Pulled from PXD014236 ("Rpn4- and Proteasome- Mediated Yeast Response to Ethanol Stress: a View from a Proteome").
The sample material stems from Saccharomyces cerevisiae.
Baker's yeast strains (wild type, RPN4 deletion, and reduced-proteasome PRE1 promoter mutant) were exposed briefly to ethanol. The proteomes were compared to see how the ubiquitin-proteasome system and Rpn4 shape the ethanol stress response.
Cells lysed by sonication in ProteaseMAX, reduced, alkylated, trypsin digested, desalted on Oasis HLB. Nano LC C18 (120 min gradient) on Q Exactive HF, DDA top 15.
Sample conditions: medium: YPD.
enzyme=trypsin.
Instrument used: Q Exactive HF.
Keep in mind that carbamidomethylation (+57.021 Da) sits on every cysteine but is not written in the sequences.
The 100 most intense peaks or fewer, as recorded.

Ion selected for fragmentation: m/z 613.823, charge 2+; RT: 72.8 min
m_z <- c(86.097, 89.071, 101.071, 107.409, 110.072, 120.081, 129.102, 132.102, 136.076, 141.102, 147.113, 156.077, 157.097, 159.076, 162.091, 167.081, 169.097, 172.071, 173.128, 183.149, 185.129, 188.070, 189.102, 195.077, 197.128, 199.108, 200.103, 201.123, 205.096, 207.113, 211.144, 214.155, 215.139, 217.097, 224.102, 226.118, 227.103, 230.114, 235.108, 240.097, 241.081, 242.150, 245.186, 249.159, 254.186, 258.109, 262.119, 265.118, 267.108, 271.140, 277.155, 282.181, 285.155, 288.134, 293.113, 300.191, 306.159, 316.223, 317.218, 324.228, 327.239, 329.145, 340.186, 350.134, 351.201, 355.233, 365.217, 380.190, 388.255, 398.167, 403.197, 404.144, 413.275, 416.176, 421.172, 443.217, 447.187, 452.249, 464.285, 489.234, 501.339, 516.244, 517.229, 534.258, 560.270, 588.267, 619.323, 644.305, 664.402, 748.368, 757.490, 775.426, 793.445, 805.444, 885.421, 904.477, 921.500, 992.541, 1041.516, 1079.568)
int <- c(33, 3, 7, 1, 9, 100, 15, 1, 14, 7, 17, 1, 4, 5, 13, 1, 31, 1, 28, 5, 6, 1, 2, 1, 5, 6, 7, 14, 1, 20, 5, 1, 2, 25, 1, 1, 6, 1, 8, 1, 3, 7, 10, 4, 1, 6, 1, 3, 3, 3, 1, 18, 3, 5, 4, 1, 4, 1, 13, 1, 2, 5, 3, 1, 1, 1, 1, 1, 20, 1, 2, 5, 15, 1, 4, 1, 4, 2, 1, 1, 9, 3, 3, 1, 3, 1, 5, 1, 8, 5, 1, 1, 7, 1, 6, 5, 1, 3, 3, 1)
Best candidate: FSAQEYLAGLK [0.99]
PTMs: none
Formula: C57H87N13O17
Theoretical neutral mass: 1225.6343 Da
Share of listed intensity explained: 58%
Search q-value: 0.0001
Source protein: DNA replication licensing factor MCM3 (MCM3, P24279)
Protein positions: 943-953
Observed mass: 1225.631 Da
Identified fragments: 86.097 L/I immonium, 101.071 Q immonium, 120.081 F immonium, 129.102 y1-H2O+, 136.076 Y immonium, 147.113 y1+, 159.076 int(SA), 185.129 int(LA), 200.103 int(AQ), 207.113 a2+, 217.097 b2-H2O+, 230.114 int(QE-CO), 235.108 b2+, 240.097 int(QE-H2O), 242.150 int(LAG), 249.159 int(YL-CO), 258.109 int(QE), 265.118 int(EY-CO), 277.155 int(YL), 288.134 b3-H2O+, 293.113 int(EY), 300.191 y3-NH3+, 317.218 y3+, 329.145 int(AQE), 355.233 int(LAGL), 388.255 y4+, 416.176 int(SAQE), 421.172 int(QEY), 452.249 y8-H2O++, 501.339 y5+, 534.258 int(QEYL), 664.402 y6+, 793.445 y7+, 904.477 y8-NH3+, 921.500 y8+, 992.541 y9+, 1079.568 y10+